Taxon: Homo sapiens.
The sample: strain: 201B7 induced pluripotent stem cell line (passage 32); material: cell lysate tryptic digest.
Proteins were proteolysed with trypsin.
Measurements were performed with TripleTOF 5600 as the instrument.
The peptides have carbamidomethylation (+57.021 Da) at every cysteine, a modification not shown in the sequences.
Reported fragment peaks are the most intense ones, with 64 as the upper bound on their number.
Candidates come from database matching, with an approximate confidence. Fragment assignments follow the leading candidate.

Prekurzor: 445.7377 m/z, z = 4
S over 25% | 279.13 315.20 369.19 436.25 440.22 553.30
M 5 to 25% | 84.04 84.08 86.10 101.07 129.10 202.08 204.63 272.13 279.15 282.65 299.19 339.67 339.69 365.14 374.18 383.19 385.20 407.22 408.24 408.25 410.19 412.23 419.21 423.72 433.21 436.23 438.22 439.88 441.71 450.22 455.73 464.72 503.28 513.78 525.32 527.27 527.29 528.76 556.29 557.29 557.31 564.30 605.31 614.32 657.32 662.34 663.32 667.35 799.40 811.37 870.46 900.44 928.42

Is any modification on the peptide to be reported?
Modifications to report: none.

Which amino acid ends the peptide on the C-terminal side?
Lysine [K].

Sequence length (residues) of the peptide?
A total of 17 residues.

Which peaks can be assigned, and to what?
| m/z | ion |
|---|---|
| 315.20 | y3 |
| 527.29 | y5 |
| 870.46 | y8 |
| 513.78 | y10(2+) |
| 614.32 | y12(2+) |
| 272.13 | b2 |
| 369.19 | b3 |
| 440.22 | b4 |
| 553.30 | b5 |
| 667.35 | b6 |
| 129.10 | y1-H2O |
| 605.31 | y12-H2O(2+) |
| 662.34 | y13-NH3(2+) |
| 412.23 | a4 |
| 525.32 | a5 |
| 84.04 | immonium Q-NH3 |
| 86.10 | immonium L/I |

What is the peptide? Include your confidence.
RDPALNSGVSQKPDPAK - confident, 99%

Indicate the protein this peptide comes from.
DNA topoisomerase 2-alpha (TOP2A, P11388), residues 1443 to 1459.

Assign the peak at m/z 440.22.
m/z 440.22 is identified as b4, representing the first 4 residues (RDPA), charge 1+.